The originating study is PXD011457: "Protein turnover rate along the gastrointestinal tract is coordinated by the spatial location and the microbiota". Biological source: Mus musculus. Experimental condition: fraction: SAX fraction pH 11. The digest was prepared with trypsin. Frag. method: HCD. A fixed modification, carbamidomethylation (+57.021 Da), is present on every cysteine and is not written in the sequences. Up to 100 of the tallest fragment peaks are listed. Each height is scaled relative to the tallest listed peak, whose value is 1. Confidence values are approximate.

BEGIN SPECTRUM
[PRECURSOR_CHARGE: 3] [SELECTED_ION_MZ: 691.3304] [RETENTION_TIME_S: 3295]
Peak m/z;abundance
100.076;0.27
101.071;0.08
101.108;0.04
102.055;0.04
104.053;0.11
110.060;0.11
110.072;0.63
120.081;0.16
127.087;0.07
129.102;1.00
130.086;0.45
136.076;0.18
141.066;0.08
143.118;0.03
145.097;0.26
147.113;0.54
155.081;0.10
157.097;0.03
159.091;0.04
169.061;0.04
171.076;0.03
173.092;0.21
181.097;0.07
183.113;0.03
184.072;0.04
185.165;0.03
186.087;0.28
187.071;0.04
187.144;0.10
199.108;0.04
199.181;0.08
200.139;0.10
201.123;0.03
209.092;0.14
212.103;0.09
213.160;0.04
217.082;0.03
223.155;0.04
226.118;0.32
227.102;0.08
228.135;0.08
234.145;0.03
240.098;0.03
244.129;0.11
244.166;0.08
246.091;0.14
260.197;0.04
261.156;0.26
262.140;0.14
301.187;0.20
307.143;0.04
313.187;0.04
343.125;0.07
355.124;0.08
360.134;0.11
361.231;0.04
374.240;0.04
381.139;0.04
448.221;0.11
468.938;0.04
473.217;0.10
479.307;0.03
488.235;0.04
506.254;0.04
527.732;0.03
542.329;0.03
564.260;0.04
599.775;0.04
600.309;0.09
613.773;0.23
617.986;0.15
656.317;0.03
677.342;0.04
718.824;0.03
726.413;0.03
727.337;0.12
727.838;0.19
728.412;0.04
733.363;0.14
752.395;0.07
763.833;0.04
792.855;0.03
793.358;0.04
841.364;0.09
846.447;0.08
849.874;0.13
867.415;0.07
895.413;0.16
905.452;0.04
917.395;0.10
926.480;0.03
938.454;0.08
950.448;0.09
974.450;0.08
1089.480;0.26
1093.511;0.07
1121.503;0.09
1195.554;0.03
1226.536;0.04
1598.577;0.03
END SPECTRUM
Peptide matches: {"ATSDDSRQLDHINMNINK": "99%"}
Modified residues: none | Error: -2.8 ppm | Share of listed intensity explained: 51% | Bonds covered: 10 of 17 | Precursor neutral mass: 2070.969 Da | Residues whose order the peaks leave open: A1-T2, S3-L9
Ions assigned: 129.10 y1-H2O, 110.07 immonium H, 147.11 y1, 130.09 y1-NH3, 261.16 y2, 145.10 a2, 1089.48 b10, 613.77 b11 2+, 173.09 b2, 727.84 b13 2+ 13C, 733.36 y6, 849.87 b15 2+, 727.34 b13 2+, 360.13 int. NMN, 104.05 immonium M, 244.13 y2-NH3, 473.22 int. INMN, 155.08 b2-H2O, 841.36 b15-NH3 2+, 950.45 y16 2+, 846.45 y7, 974.45 b9, 101.07 immonium Q, 101.11 immonium K, 1226.54 b11, 374.24 y3, 793.36 b14 2+ 13C, 718.82 b13-NH3 2+, 792.86 b14 2+
Likely co-fragmented peptide: MAFRYPEPEDK [z=2] - 262.14 y2, 488.24 y4, 506.25 b4, 895.41 b7, 1121.50 b9